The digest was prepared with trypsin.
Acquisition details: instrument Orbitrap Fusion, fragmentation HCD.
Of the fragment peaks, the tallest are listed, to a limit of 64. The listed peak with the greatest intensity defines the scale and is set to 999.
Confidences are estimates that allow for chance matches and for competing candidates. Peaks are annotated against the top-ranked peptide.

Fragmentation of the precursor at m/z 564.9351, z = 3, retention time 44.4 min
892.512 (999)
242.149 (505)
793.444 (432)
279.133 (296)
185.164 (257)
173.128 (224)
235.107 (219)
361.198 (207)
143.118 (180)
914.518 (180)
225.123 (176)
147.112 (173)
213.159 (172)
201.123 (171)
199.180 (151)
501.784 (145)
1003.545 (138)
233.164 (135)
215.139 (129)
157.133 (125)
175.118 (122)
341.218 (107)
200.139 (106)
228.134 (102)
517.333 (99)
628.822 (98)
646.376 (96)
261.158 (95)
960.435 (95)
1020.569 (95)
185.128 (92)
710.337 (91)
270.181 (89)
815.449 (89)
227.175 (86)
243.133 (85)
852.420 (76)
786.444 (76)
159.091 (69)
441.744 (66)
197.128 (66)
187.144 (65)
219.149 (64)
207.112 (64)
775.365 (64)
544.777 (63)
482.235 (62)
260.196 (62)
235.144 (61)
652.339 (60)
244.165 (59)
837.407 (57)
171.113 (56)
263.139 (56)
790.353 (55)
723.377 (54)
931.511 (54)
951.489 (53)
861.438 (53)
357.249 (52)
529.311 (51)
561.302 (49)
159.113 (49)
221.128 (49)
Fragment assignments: y1 (175.118), y2 (361.198), y5 (710.337), y7 (960.435), y12++ (790.353), b2 (201.123), a2 (173.128), Imm-W (159.091)
Best candidate: LSFFTHSYPHDWR (confidence 90%)
Elemental formula: C81H105N21O20
Calculated mass: 1691.7845 Da
Mass error: -0.6 ppm
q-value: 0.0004
Order taken from the database: F3-H6, S7-Y8, P9-D11
Probably co-isolated: DGFNPAHVEAGLYGSR [z=3] - y4 (482.235), y6 (652.339), y7 (723.377), y8 (852.420), y9 (951.489)